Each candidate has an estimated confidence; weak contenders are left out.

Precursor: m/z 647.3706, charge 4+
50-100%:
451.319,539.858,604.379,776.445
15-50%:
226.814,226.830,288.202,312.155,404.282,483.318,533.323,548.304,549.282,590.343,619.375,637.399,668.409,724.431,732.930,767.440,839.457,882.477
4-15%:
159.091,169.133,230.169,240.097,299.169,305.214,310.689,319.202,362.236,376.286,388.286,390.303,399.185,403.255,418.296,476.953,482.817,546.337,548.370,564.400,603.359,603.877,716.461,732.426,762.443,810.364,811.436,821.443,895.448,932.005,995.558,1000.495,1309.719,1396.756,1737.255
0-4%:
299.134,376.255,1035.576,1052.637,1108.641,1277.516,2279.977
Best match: [TMTpro]-IDK[TMTpro]LEQESPVDSWK[TMTpro] [99%]
Modified residues: a TMTpro tag on the N-terminus, a TMTpro tag on K3 and a TMTpro tag on K14 | Molecular formula: C98[13C]21H191N21[15N]6O35 | Intensity explained: 56% | Bond coverage: 12 of 13 | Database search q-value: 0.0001 | Source protein: Regulatory protein (phcB, Q6MIS7) | Location: 169-182 | Species: Bdellovibrio bacteriovorus | Observed mass: 2585.453 Da | Residues the ladder does not order: P9-V10
Peak identities:
159.091: imm(W)
305.214: cleaved tag
310.689: y_2-NH3²⁺
312.155: int. PVD
319.202: y_2²⁺
390.303: a_1
399.185: int. SPVD
418.296: b_1
451.319: y_1
483.318: b_3²⁺
533.323: b_2
539.858: b_4²⁺
604.379: b_5²⁺
637.399: y_2
668.409: b_6²⁺
724.431: y_3
732.930: b_7²⁺
767.440: b_8-H2O²⁺
776.445: b_8²⁺
821.443: y_4-H2O
839.457: y_4
1035.576: y_6

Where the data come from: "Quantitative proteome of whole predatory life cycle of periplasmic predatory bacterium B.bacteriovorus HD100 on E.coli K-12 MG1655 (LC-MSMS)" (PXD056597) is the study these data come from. Organism: Bdellovibrio bacteriovorus HD100. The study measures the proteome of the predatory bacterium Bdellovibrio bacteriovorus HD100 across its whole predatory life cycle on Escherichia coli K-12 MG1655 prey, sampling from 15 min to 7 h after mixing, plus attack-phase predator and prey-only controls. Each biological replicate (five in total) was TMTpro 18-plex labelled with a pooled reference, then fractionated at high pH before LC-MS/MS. Sample details: strain: HD100 and K-12 MG1655; material: cell pellet; genotype: wild type; medium: Ca/HEPES buffer. Enzymatic digestion was performed using trypsin. Run on Orbitrap Fusion Lumos.